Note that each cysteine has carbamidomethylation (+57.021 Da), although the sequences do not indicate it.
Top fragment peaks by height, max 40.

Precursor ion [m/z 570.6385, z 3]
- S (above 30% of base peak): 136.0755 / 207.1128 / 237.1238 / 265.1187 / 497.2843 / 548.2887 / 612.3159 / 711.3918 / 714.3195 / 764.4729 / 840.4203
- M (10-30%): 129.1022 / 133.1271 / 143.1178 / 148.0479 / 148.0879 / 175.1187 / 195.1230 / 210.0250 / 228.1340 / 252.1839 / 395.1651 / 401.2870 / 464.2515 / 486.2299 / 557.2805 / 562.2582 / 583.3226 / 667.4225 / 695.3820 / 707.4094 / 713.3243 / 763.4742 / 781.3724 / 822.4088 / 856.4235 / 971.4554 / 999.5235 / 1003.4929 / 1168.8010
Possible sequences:
1. K(+4)K(+4)DPETYEVDSGTTK(+4)	99%
Calculated monoisotopic mass: 1708.8909 Da
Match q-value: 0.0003
Protein match: DNA-directed RNA polymerase I subunit RPA43 (POLR1F, Q3B726)
Location: 232-246
Organism: Homo sapiens
Measured neutral mass: 1708.894 Da
Residues the ladder does not order: D3-T6, S11-T13, T14-K15
Interpreted peaks: 252.18 y2+; 497.28 y5+; 612.32 y6+; 711.39 y7+; 840.42 y8+; 1003.49 y9+; 133.13 b2++; 707.41 b6+; 999.52 b8+; 822.41 y8-H2O+; 714.32 y13-H2O++; 237.12 int(TY-CO); 265.12 int(TY); 136.08 imm Y

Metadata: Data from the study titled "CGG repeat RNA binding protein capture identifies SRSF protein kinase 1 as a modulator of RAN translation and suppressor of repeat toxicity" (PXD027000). Sample species: Homo sapiens. Triplex SILAC HEK293T, PP7-tagged RNA baits captured with PCP-3xFLAG on M2 FLAG beads; on-bead DTT reduction and trypsin digestion; 50 cm PepMap C18 nano-LC, 180 min gradient; Orbitrap Fusion. The digest was prepared with trypsin. Acquisition details: instrument Orbitrap Fusion, fragmentation HCD.